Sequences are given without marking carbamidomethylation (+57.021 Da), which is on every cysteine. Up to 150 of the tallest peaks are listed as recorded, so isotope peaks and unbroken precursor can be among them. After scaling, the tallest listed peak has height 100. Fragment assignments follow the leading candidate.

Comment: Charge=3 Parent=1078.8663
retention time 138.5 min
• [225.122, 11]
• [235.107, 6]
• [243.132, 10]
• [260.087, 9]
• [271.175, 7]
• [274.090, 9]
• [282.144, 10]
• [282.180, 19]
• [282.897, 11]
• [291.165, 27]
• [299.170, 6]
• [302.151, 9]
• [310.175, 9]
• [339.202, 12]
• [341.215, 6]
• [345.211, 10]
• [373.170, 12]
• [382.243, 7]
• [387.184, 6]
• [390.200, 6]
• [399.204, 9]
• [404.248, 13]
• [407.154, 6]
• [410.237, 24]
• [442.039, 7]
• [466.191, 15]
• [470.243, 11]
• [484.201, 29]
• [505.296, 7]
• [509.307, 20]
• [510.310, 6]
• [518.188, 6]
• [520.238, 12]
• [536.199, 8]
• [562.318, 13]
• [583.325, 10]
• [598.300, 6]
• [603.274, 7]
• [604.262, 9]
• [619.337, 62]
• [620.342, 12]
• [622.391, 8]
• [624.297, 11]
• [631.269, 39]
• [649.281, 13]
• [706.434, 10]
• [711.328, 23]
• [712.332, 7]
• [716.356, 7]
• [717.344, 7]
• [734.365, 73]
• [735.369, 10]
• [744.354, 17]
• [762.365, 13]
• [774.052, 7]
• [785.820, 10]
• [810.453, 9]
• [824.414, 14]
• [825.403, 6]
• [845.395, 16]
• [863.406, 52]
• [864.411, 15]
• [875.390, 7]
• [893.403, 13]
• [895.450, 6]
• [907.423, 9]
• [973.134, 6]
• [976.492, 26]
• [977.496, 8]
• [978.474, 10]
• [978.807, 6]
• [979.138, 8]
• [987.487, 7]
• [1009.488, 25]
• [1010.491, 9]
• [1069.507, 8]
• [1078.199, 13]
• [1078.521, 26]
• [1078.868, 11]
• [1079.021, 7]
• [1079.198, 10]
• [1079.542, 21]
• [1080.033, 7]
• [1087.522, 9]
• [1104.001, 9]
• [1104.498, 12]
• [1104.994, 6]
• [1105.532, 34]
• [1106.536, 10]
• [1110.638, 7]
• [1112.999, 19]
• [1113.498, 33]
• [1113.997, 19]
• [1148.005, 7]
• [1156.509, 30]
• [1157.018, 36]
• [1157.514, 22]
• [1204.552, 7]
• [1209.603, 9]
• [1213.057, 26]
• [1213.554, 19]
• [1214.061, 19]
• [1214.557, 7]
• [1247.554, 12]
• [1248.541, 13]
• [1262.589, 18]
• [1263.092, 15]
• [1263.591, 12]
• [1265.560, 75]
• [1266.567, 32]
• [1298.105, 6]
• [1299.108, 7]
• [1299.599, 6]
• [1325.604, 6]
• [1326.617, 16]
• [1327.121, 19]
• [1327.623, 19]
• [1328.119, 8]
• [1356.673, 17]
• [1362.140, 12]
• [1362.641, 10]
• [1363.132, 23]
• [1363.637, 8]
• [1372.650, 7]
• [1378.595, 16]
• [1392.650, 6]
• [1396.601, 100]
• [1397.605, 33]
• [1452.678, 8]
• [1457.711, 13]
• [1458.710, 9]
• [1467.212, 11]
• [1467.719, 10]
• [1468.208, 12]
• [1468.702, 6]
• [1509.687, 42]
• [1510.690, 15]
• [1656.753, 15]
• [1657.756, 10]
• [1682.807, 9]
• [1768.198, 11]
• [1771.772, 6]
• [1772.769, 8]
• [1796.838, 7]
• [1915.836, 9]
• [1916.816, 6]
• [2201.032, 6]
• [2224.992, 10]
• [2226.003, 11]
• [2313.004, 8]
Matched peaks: 310.175 [y2 +YK], 624.297 [y5 +GEQ], 711.328 [y6 +S], 824.414 [y7 +I], 895.450 [y8 +A], 1009.488 [y9 +N], 1209.603 [y11 +TV], 1356.673 [y12 +F], 1457.711 [y13 +T], 1796.838 [y16 +DSH], 2224.992 [y20], 1112.999 [y20++], 1156.509 [y21++ +S], 1213.057 [y22++ +I], 1262.589 [y23++ +V], 1298.105 [y24++ +A], 1326.617 [y25++ +G], 1362.140 [y26++ +A], 1467.212 [y28++ +PL], 978.474 [y28+++], 302.151 [b3 +GML], 399.204 [b4 +P], 583.325 [b6 +LA], 810.453 [b9 +GAV], 1104.001 [y20-H2O++], 1148.005 [y21-NH3++], 1204.552 [y22-NH3++], 282.180 [PLA internal], 299.170 [NAI internal], 339.202 [PLAG internal], 341.215 [GAVI internal], 387.184 [ISGE internal], 410.237 [PLAGA internal], 509.307 [PLAGAV internal], 510.310 [PLAGAV internal isotope], 712.332 [y6 isotope], 978.807 [y28+++ isotope], 979.138 [y28+++ 2nd isotope], 1010.491 [y9 isotope], 1104.498 [y20-H2O++ isotope], 1104.994 [y20-H2O++ 2nd isotope], 1113.498 [y20++ isotope], 1113.997 [y20++ 2nd isotope], 1157.018 [y21++ isotope], 1157.514 [y21++ 2nd isotope], 1213.554 [y22++ isotope], 1214.061 [y22++ 2nd isotope], 1214.557 [y22++ 3rd isotope], 1263.092 [y23++ isotope], 1263.591 [y23++ 2nd isotope], 1327.121 [y25++ isotope], 1327.623 [y25++ 2nd isotope], 1328.119 [y25++ 3rd isotope], 1362.641 [y26++ isotope], 1363.132 [y26++ 2nd isotope], 1363.637 [y26++ 3rd isotope], 1458.710 [y13 isotope], 1467.719 [y28++ isotope], 1468.208 [y28++ 2nd isotope], 1468.702 [y28++ 3rd isotope], 2226.003 [y20 isotope]
Possible identities: {"GMLPLAGAVISPSDEDSHTFTVNAISGEQYK": "90%"}
Mods: none; Calculated monoisotopic mass: 3233.5551 Da; Mass error: +6.8 ppm; Matched intensity: 37%; Backbone bonds with an ion: 19 of 30; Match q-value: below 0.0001; Protein match: Oxysterol-binding protein (OSBPL11, A0A671WXI4); Protein's organism: Sparus aurata; Measured neutral mass: 3233.577 Da; Order not fixed by the main ion series: G1-L3, P12-E15, D16-H18, T21-V22, G27-Q29, Y30-K31

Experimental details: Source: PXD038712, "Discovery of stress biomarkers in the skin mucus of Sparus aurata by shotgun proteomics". The biological source of the sample is Sparus aurata. Sample details: material: skin mucus; treatment: hypoxia. Cleaved with trypsin. Instrument used: Q Exactive.